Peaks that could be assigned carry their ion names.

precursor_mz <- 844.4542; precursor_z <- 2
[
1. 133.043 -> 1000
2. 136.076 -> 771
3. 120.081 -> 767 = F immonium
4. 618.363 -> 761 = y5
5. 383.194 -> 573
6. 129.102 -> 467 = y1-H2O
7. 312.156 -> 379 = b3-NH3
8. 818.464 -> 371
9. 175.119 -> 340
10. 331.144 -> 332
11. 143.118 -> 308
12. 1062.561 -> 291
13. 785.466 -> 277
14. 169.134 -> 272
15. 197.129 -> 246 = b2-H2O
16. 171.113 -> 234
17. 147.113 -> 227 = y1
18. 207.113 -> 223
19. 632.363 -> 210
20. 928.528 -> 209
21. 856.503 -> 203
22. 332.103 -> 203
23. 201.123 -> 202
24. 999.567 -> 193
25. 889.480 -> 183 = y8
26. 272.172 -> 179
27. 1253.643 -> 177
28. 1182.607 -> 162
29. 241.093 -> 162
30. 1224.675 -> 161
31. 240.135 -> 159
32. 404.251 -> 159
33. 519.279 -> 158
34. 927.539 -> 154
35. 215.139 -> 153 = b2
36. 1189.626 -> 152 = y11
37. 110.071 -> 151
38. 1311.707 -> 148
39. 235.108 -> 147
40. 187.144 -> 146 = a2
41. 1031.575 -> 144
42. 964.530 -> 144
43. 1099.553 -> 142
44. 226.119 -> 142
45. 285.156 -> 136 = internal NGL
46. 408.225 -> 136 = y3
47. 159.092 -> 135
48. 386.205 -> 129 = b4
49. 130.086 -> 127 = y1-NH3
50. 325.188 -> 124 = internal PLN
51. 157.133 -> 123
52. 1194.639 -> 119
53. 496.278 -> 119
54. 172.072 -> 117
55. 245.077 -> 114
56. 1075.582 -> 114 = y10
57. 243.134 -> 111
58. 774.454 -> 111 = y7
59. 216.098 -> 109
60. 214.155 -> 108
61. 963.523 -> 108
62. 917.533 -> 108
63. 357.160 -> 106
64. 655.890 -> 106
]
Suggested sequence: LTNGLNSVDGVPLNFK
Confidence: confident
Chemical formula: C75H122N20O24
Calculated monoisotopic mass: 1686.8941 Da
Error: -0.1 ppm
Intensity explained: 30%
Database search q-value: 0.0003
Order taken from the database: L1-T2, N3-G4, S7-V8, G10-V11, P12-L13, N14-F15
Another precursor seems to contribute: VAC(cam)PVDAITYDEYNVSVIDKEK, charge 3, m/z 843.41; its peaks: 171.113 b2, 331.144 b3, 404.251 y3, 519.279 y4, 632.363 y5, 818.464 y7, 917.533 y8, 1031.575 y9, 1194.639 y10

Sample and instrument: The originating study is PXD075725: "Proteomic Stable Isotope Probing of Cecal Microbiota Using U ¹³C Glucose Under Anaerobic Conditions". The sample: organism: mouse cecal microbiota; treatment: 100% U-13C glucose labelling; medium: deoxygenated M9 medium with 0.3 g/L sodium thioglycolate; setting: anaerobic incubation. Proteolysis was carried out with trypsin. Note that the data were acquired on Orbitrap Fusion Lumos with HCD fragmentation.